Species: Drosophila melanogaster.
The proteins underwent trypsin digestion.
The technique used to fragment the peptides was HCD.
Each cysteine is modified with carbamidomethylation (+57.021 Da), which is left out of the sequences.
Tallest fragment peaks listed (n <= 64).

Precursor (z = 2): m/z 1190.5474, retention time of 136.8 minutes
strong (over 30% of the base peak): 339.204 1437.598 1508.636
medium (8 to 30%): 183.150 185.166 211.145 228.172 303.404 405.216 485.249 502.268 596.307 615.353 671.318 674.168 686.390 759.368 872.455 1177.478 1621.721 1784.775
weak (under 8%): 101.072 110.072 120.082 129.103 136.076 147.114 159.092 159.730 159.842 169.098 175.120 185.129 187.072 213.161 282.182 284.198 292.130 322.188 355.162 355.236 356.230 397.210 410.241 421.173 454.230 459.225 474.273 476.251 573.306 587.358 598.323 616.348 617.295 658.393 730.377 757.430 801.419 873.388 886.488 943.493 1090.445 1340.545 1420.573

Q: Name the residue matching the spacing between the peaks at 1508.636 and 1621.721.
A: The residue matching the gap of 113.085 is leucine or isoleucine (L/I), residue mass 113.084.

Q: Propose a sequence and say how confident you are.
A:
1. DAAPLQYLAPYSGCAMGEYFR (99%)

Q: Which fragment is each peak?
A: 101.072 imm Q | 120.082 imm F | 136.076 imm Y | 169.098 internal-AP | 175.120 y(1)+ | 183.150 internal-PL-CO | 185.129 internal-LA | 187.072 b(2)+ | 211.145 internal-PL | 282.182 internal-APL | 292.130 internal-QY | 322.188 y(2)+ | 339.204 internal-PLQ | 355.162 b(4)+ | 405.216 internal-LQY | 410.241 internal-APLQ | 476.251 internal-QYLA | 485.249 y(3)+ | 502.268 internal-PLQY | 596.307 b(6)+ | 615.353 internal-PLQYL | 671.318 y(5)+ | 686.390 internal-PLQYLA | 759.368 b(7)+ | 872.455 b(8)+ | 873.388 y(7)+ | 943.493 b(9)+ | 1090.445 y(9)+ | 1177.478 y(10)+ | 1340.545 y(11)+ | 1420.573 y(12)-NH3+ | 1437.598 y(12)+ | 1508.636 y(13)+ | 1621.721 y(14)+ | 1784.775 y(15)+